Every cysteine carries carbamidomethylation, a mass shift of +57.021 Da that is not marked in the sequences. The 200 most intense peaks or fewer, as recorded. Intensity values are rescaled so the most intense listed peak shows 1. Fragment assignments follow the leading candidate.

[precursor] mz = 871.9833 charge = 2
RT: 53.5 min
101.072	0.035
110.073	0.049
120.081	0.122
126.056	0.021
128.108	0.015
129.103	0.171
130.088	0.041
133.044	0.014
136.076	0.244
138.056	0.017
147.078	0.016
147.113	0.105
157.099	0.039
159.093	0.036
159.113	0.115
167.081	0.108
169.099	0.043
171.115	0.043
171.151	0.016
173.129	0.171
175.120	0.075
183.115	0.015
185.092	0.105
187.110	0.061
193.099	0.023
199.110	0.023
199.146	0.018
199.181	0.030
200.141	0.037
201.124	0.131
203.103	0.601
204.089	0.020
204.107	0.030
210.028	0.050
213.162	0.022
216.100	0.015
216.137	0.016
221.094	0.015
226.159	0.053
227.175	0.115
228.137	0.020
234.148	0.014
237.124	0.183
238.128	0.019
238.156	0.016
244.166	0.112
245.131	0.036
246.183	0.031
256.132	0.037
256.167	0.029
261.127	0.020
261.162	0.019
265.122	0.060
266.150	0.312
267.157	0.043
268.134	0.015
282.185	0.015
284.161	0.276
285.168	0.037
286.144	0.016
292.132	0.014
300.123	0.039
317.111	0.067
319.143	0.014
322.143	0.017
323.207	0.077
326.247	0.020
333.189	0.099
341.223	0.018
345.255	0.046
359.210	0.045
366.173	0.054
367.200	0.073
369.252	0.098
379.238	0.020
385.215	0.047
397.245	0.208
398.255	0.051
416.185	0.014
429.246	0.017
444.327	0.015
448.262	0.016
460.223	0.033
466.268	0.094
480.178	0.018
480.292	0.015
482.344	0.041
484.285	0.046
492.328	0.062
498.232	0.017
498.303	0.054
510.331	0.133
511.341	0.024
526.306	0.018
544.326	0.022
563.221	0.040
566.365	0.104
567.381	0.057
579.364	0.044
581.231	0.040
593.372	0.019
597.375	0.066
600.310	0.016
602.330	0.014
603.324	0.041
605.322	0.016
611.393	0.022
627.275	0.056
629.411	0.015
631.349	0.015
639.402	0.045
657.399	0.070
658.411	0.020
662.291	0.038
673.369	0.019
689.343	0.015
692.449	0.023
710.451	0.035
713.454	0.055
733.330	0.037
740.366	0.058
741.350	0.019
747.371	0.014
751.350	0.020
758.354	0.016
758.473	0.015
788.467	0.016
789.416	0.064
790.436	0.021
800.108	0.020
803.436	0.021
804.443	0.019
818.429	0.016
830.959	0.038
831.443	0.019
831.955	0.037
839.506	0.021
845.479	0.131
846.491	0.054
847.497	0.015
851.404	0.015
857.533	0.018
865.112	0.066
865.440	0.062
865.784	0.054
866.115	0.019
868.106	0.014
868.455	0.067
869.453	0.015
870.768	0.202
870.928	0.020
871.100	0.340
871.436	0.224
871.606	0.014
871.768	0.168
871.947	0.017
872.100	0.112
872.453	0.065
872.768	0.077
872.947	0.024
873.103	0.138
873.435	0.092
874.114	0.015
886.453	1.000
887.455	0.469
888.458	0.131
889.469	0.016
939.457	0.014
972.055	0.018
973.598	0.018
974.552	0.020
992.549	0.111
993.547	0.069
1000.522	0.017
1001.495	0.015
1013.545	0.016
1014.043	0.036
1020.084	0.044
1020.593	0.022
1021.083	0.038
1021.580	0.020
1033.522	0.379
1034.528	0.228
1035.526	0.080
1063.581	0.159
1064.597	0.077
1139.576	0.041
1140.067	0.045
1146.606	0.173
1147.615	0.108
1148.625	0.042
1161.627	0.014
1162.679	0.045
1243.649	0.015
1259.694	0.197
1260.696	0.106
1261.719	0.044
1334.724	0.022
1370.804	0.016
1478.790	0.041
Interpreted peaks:
y1	147.11
y8	886.45
y9	1033.52
y10	1146.61
y11	1259.69
b2	201.12
b7	710.45
y1-18	129.10
y1-17	130.09
b2-18	183.12
b4-18	367.20
b5-18	466.27
b8-18	839.51
a2	173.13
internal PSV-18	266.15
internal PSV	284.16
internal VIL	326.25
internal PSVI	397.25
internal PSVIL	510.33
internal PSVILF	657.40
F immonium	120.08
y8+i	887.46
y8+2i	888.46
y8+3i	889.47
y9+i	1034.53
y9+2i	1035.53
y10+i	1147.62
y10+2i	1148.63
y11+i	1260.70
Leading candidate: VTPSVILFPPSSEELK, probability 90%
Modified residues: none | Calculated monoisotopic mass: 1741.9502 Da | Mass error: +1.1 ppm | Matched intensity: 38% | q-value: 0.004 | Precursor neutral mass: 1741.952 Da | Order not fixed by the main ion series: V1-T2, P3-V5, P9-L15

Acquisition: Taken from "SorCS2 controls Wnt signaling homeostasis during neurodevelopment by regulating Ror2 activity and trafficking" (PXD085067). Taxon: Mus musculus. Sample conditions: extract: Ror2 immunoprecipitation; treatment: vehicle; method: nanoLC-MS/MS, Q Exactive, data-dependent HCD. The peptides result from digestion with trypsin.